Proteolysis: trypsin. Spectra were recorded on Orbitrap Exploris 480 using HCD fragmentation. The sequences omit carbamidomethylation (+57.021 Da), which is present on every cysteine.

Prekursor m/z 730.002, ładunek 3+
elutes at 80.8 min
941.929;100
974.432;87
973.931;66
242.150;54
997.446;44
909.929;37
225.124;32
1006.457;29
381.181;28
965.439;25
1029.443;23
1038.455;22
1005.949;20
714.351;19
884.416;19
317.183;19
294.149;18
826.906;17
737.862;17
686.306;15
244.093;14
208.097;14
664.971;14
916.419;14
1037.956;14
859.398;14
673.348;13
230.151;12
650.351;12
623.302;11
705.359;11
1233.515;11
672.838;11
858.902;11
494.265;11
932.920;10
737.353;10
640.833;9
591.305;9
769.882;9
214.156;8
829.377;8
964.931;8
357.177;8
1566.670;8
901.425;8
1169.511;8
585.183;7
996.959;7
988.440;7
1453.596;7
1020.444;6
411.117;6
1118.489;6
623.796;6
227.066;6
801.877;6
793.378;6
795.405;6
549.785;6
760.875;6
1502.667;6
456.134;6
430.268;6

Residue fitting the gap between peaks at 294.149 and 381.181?
The gap comes to 87.032. The residue that fits is serine (S), residue mass 87.032.

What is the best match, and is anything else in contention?
IQDDNEEVM(ox)RLDGYLSM(ox)K
Probability: 99%
Alternative assignments: n/a

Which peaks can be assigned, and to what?
214.156: a2; 225.124: b2-NH3; 230.151: y2-CH4SO; 242.150: b2; 294.149: y2; 317.183: y3-CH4SO; 357.177: b3; 381.181: y3; 430.268: y4-CH4SO; 494.265: y4; 549.785: y9^2; 591.305: y10-CH4SO^2; 623.302: y10^2; 640.833: y11-CH4SO^2; 650.351: y6-CH4SO; 672.838: y11^2; 705.359: y12-CH4SO^2; 714.351: y6; 737.353: y12^2; 769.882: y13-CH4SO^2; 801.877: y13^2; 826.906: y14-CH4SO^2; 829.377: y7; 858.902: y14^2; 859.398: y14^2 13C; 884.416: y15-CH4SO^2; 916.419: y15^2; 941.929: y16-CH4SO^2; 964.931: y16-H2O^2; 973.931: y16^2; 974.432: y16^2 13C; 1029.443: y17-NH3^2; 1037.956: y17^2; 1038.455: y17^2 13C